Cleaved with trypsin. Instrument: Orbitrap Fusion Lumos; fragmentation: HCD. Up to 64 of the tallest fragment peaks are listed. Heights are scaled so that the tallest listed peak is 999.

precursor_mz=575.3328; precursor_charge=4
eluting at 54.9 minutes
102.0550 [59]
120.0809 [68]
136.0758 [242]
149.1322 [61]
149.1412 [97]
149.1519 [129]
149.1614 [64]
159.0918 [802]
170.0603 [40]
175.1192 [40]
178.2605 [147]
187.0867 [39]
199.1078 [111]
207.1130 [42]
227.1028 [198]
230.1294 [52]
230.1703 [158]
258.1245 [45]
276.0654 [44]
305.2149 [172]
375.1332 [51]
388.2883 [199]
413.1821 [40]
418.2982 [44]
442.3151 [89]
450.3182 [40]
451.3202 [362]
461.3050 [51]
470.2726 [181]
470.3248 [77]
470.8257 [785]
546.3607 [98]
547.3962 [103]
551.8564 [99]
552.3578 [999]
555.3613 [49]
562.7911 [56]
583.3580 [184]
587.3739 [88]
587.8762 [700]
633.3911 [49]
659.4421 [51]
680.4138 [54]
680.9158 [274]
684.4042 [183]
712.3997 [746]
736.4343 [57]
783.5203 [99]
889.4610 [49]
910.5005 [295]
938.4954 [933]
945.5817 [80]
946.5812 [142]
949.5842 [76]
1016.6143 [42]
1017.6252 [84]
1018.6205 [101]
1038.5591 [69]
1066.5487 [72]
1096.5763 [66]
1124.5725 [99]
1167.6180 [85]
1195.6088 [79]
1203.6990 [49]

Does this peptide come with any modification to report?
Yes, the peptide carries a TMTpro tag on K13 and a TMTpro tag on K14.

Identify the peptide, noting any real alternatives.
ARLEIEPEWAYGK[TMTpro]K[TMTpro]
Estimated probability: 99%
Not ruled out: none in contention

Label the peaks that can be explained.
y_4++ (552.36), b_8 (938.50), imm(W) (159.09), y_3++ (470.83), b_6 (712.40), y_5++ (587.88), y_1 (451.32), a_8 (910.50), y_6++ (680.92), imm(Y) (136.08), int EP (227.10), b_5 (583.36), a_6 (684.40), b_4 (470.27), cleaved tag (305.21), int EP-CO (199.11), b_9 (1124.57), y_2++ (442.32), a_10 (1167.62), b_10 (1195.61), a_9 (1096.58), imm(E) (102.06), y_7-H2O++ (736.43), b_9++ (562.79), int WA-CO (230.13), a_5 (555.36), int WA (258.12), int PEW (413.18)

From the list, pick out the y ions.
y1, y2, y3, y4, y5 and y6.

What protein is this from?
Peptidyl-prolyl cis-trans isomerase FKBP3 (Fkbp3, Q62446), residues 188 to 201.

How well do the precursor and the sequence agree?
That is an error of -0.3 ppm, since the calculated m/z is 575.3330.

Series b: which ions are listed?
b4, b5, b6, b8, b9 and b10.